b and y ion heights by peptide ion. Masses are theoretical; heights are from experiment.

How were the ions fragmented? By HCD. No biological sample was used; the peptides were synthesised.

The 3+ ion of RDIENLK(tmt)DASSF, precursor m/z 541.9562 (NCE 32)
* 166.086 -> 310 <y_1>
* 253.118 -> 210 <y_2>
* 272.135 -> 30 <b_2>
* 314.656 -> 20 <b_5++>
* 340.150 -> 20 <y_3>
* 371.198 -> 10 <b_6++>
* 385.219 -> 80 <b_3>
* 514.262 -> 110 <b_4>
* 549.827 -> 430 <b_7++>
* 607.341 -> 999 <b_8++>
* 628.305 -> 280 <b_5>
* 642.859 -> 480 <b_9++>
* 676.867 -> 10 <y_10++>
* 686.375 -> 500 <b_10++>
* 729.891 -> 200 <b_11++>
* 741.389 -> 30 <b_6>
* 883.472 -> 50 <y_6>

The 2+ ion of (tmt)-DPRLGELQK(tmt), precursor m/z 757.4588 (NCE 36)
* 345.197 -> 40 <b_1>
* 376.276 -> 20 <y_1>
* 585.364 -> 999 <y_8++>
* 617.418 -> 20 <y_3>
* 803.482 -> 10 <y_5>
* 916.567 -> 20 <y_6>
* 1169.720 -> 40 <y_8>

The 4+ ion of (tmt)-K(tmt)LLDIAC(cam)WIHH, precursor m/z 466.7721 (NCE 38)
* 156.077 -> 130 <y_1>
* 275.127 -> 120 <y_6+++>
* 293.136 -> 60 <y_2>
* 294.218 -> 20 <b_1++>
* 350.760 -> 60 <b_2++>
* 406.220 -> 40 <y_3>
* 407.302 -> 60 <b_3++>
* 464.815 -> 999 <b_4++>
* 521.357 -> 140 <b_5++>
* 556.876 -> 100 <b_6++>
* 592.299 -> 30 <y_4>
* 636.891 -> 10 <b_7++>
* 752.330 -> 30 <y_5>
* 928.623 -> 10 <b_4>

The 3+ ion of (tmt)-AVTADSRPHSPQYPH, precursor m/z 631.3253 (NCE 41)
* 156.077 -> 999 <y_1>
* 253.130 -> 659 <y_2>
* 301.207 -> 280 <b_1>
* 400.276 -> 170 <b_2>
* 416.193 -> 30 <y_3>
* 465.764 -> 80 <b_7++>
* 501.323 -> 140 <b_3>
* 514.290 -> 20 <b_8++>
* 572.361 -> 70 <b_4>
* 582.820 -> 140 <b_9++>
* 626.336 -> 240 <b_10++>
* 641.304 -> 20 <y_5>
* 674.862 -> 40 <b_11++>
* 687.387 -> 549 <b_5>
* 738.891 -> 380 <b_12++>
* 774.419 -> 30 <b_6>
* 820.423 -> 50 <b_13++>
* 930.521 -> 40 <b_7>

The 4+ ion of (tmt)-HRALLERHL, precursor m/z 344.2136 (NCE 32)
* 132.102 -> 360 <y_1>
* 175.115 -> 50 <b_2+++>
* 184.118 -> 80 <b_1++>
* 213.135 -> 30 <y_3++>
* 262.169 -> 390 <b_2++>
* 269.161 -> 220 <y_2>
* 277.656 -> 20 <y_4++>
* 297.687 -> 350 <b_3++>
* 334.198 -> 40 <y_5++>
* 354.229 -> 619 <b_4++>
* 367.229 -> 160 <b_1>
* 369.231 -> 999 <b_7+++>
* 410.771 -> 370 <b_5++>
* 414.918 -> 160 <b_8+++>
* 425.262 -> 190 <y_3>
* 426.259 -> 30 <y_7++>
* 475.293 -> 579 <b_6++>
* 504.309 -> 70 <y_8++>
* 523.330 -> 130 <b_2>
* 553.343 -> 629 <b_7++>
* 554.305 -> 290 <y_4>
* 667.389 -> 180 <y_5>
* 707.451 -> 50 <b_4>
* 780.473 -> 30 <y_6>
* 820.535 -> 30 <b_5>
* 949.578 -> 90 <b_6>

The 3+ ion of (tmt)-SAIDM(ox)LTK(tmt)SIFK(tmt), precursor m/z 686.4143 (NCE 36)
* 317.202 -> 290 <b_1>
* 376.276 -> 420 <y_1>
* 388.239 -> 350 <b_2>
* 501.323 -> 260 <b_3>
* 523.344 -> 490 <y_2>
* 540.863 -> 490 <y_5++>
* 591.387 -> 230 <y_6++>
* 616.350 -> 999 <b_4>
* 636.428 -> 300 <y_3>
* 647.929 -> 170 <y_7++>
* 667.891 -> 90 <b_8++>
* 711.407 -> 80 <b_9++>
* 721.446 -> 200 <y_8++>
* 723.460 -> 470 <y_4>
* 763.386 -> 50 <b_5>
* 767.949 -> 60 <b_10++>
* 778.960 -> 70 <y_9++>
* 835.502 -> 30 <y_10++>
* 841.484 -> 80 <b_11++>
* 871.020 -> 40 <y_11++>
* 876.470 -> 40 <b_6>
* 977.518 -> 20 <b_7>
* 1080.718 -> 50 <y_5>
* 1181.766 -> 60 <y_6>
* 1294.850 -> 20 <y_7>
* 1334.775 -> 10 <b_8>